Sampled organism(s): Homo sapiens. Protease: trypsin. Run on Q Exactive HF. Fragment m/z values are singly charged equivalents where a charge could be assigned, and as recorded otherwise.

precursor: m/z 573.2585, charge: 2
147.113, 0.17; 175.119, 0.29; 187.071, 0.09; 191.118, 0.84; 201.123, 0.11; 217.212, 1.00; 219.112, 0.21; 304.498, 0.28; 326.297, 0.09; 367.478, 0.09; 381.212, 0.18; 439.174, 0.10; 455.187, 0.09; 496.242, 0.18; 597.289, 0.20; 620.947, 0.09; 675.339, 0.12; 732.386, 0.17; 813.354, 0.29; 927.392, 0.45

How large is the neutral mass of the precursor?
Mass (neutral) 1144.502 Da, computed as (m/z − 1.00728) × 2.

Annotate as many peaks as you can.
147.113 = y1, 381.212 = y3, 496.242 = y4, 597.289 = y5, 813.354 = y7, 927.392 = y8, 219.112 = b2, 191.118 = a2

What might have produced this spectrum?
{"AFNSETDSFK": "99%"}